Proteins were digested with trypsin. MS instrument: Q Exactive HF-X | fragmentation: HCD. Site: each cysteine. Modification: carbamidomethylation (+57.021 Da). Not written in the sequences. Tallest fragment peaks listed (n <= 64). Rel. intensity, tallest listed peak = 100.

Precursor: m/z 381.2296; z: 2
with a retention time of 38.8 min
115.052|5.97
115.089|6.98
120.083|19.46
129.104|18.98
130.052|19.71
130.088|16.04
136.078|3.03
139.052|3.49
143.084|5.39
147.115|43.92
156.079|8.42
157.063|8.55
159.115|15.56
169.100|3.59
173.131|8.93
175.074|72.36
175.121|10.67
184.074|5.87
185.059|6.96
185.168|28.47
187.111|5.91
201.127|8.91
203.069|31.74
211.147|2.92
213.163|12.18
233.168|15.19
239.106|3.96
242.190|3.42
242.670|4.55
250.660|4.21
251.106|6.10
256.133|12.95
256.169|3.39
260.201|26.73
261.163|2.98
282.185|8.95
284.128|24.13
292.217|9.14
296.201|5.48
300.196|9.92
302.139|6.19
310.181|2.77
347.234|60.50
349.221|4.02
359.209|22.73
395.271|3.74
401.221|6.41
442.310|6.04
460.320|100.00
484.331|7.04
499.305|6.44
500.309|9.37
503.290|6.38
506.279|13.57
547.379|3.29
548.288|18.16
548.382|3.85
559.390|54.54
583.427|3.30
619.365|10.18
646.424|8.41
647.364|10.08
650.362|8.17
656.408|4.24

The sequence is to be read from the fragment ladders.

Neutral precursor mass: 760.445 Da, from m/z 381.2296 at charge 2+.

y series, read from the C-terminus, starting from water plus a proton (19.018):
y1 147.115: +128.097 = K
y2 260.201: +113.086 = L/I
y3 347.234: +87.033 = S
y4 460.320: +113.086 = L/I
y5 559.390: +99.070 = V
y6 646.424: +87.034 = S
Remainder from the last y ion to MH+: 115.03 = D

b ions, from the N-terminus, starting at a proton (1.007):
b2 203.069: +202.062 = a gap (could be A + M, or D + S, in either order)
b3 302.139: +99.070 = V

Assigned peptide DSVISIK, theoretical mass 760.433 Da. These steps cannot tell L from I.

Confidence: 99%
Labelled peaks:
| m/z | ion |
|---|---|
| 147.115 | y_1 |
| 260.201 | y_2 |
| 347.234 | y_3 |
| 460.320 | y_4 |
| 559.390 | y_5 |
| 646.424 | y_6 |
| 203.069 | b_2 |
| 302.139 | b_3 |
| 129.104 | y_1-H2O |
| 130.088 | y_1-NH3 |
| 242.190 | y_2-H2O |
| 442.310 | y_4-H2O |
| 185.059 | b_2-H2O |
| 284.128 | b_3-H2O |
| 175.074 | a_2 |
| 159.115 | internal-SV-CO |
| 169.100 | internal-SV-H2O |
| 173.131 | internal-IS-CO |
| 185.168 | internal-VI-CO |
| 187.111 | internal-SV |
| 201.127 | internal-IS |
| 213.163 | internal-VI |
| 282.185 | internal-SVI-H2O |
| 300.196 | internal-SVI |